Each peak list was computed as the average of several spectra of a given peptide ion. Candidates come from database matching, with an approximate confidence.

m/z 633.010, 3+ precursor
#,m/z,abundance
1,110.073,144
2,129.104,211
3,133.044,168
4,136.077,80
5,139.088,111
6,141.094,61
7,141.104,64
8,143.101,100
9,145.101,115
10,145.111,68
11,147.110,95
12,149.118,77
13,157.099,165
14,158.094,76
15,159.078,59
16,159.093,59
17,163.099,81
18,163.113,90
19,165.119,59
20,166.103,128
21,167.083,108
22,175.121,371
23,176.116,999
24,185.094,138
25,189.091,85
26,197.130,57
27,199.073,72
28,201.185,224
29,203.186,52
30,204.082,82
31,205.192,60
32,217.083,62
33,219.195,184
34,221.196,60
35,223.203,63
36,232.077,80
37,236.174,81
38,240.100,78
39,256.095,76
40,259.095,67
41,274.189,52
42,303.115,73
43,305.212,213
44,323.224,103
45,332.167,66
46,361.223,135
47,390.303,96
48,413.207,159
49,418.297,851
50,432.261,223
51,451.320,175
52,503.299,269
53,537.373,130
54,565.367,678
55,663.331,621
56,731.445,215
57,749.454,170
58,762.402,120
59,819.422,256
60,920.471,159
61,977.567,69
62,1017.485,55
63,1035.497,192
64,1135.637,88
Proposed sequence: [iTRAQ8plex]-IFPSIDTGVC[Carbamidomethyl]AASVR
P(correct): 99%
Modified residues: an iTRAQ 8-plex tag on the N-terminus and carbamidomethylation on C10 | Elemental formula: C76[13C]7H137N22[15N]O25S | Calculated mass: 1896.0082 Da | Explained intensity: 65% | Source protein: Thiol peroxidase (tpx, P0A862)
Marked peaks: b1 = 418.297, b2 = 565.367, y6 = 663.331, y1 = 175.121, y5 = 503.299, y8 = 819.422, y4 = 432.261, b4-H2O = 731.445, whole tag = 305.212, internal-GV-CO = 129.104, y10 = 1035.497, b4 = 749.454, immonium C(cam) = 133.044, internal-GV = 157.099, y9 = 920.471, internal-PSID = 413.207, internal-PS = 185.094, y3 = 361.223, a2 = 537.373, y7 = 762.402, internal-PS-H2O = 167.083, a1 = 390.303, b8 = 1135.637, internal-DT-CO = 189.091, internal-C[Carbamidomethyl]A-CO = 204.082, internal-C[Carbamidomethyl]A = 232.077, y1-NH3 = 158.094, internal-C[Carbamidomethyl]AA = 303.115, internal-DT-H2O = 199.073, b6 = 977.567, y6++ = 332.167, internal-DT = 217.083, internal-TG = 159.078, y10-H2O = 1017.485, y2 = 274.189

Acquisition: The origin of the sample is Escherichia coli. How were the ions fragmented? By HCD.